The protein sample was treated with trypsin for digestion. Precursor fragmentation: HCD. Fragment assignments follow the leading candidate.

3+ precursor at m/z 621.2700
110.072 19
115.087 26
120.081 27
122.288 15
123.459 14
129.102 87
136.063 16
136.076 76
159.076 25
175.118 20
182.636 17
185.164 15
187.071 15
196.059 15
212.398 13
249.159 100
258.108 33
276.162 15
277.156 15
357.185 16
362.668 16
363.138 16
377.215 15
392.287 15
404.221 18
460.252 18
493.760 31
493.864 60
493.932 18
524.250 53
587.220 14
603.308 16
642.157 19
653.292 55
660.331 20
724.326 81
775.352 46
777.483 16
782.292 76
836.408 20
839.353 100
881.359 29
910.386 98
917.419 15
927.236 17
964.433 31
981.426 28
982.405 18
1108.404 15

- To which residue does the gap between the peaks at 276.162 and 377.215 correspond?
  The difference is 101.053, which corresponds to threonine (T), residue mass 101.048.

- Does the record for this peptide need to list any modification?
  Yes, as follows: carbamidomethylation on C3, carbamidomethylation on C4 and oxidation on M14.

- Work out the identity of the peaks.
  y1 +R at 175.118; y2 +T at 276.162; y3 +T at 377.215; y4 +M[+15.9949] at 524.250; y5 +E at 653.292; y6 +A at 724.326; y6++ at 362.668; y7 +D at 839.353; y8 +A at 910.386; y9 +A at 981.426; b2 +IY at 277.156; b7 at 782.292; b8 +V at 881.359; y4-CH4SO at 460.252; y6-CH4SO at 660.331; y7-CH4SO at 775.352; a2 at 249.159; int(AD-CO) at 159.076; int(AD) at 187.071; int(AAD) at 258.108; Imm-Y at 136.076

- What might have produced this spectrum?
  IYC[+57.0215]C[+57.0215]GAGVAADAEM[+15.9949]TTR - confident

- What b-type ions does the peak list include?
  b2, b7 and b8.

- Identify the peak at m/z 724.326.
  That peak, m/z 724.326, is y6: the last 6 residues (AEMTTR), charge 1+.

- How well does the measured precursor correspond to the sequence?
  The theoretical value, m/z 621.2674, yields a relative error of +4.1 ppm.